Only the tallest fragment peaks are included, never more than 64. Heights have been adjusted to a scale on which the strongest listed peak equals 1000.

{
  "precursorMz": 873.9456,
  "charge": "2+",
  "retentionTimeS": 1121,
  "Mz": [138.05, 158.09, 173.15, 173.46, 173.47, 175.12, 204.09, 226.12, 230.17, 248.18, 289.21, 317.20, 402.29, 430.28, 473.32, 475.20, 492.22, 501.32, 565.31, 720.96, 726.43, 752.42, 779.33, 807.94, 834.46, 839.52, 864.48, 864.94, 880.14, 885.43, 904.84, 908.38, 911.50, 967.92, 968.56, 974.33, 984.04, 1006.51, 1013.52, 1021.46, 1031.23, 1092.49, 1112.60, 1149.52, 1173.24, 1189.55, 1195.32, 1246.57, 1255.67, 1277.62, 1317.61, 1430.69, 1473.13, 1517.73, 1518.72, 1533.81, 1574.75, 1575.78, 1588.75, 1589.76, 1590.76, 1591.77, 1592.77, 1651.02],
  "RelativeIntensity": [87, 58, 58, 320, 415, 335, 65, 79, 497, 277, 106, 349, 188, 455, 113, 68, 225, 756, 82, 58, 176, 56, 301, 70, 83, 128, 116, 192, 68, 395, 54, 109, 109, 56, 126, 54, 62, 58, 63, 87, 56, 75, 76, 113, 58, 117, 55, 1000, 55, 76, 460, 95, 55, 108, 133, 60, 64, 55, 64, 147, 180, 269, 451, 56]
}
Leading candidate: [TMT6plex]-SIAPGAIEGTEGMER
Chance of being right: 99%
Runners-up: none
Modified residues: a TMT 6/10/11-plex tag on the N-terminus | Calculated monoisotopic mass: 1745.8821 Da | Precursor mass error: -3.1 ppm | Explained intensity: 57% | Backbone bonds with an ion: 10 of 14 | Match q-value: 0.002 | Protein match: 2,4-dienoyl-CoA reductase [(3E)-enoyl-CoA-producing] (CTHT_0030520, G0S3T0) | Residues: 212-226 | Taxon: Chaetomium thermophilum | Observed mass: 1745.877 Da
Peak annotations:
175.12,y1 +R
492.22,y4 +GME
779.33,y7 +GTE
908.38,y8 +E
1021.46,y9 +I
1092.49,y10 +A
1149.52,y11 +G
1246.57,y12 +P
1317.61,y13 +A
1430.69,y14 +I
317.20,b1 +[TMT6plex]-S
430.28,b2 +I
501.32,b3 +A
726.43,b6 +PGA
839.52,b7 +I
968.56,b8 +E
1255.67,b11 +GTE
158.09,y1-NH3
475.20,y4-NH3
289.21,a1
402.29,a2
473.32,a3
864.94,prec-H2O++
226.12,int APG
230.17,tag ion

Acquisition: Organism of origin: Thermochaetoides thermophila. Recorded for this sample: strain: CGMCC 3.17990; material: mycelium; medium: CCM medium; time: 3 days growth; temperature: 30, 50 and 55 °C mixed in one TMT set; fraction: 5. The proteins had been digested by trypsin. MS instrument: Q Exactive Plus | fragmentation: HCD.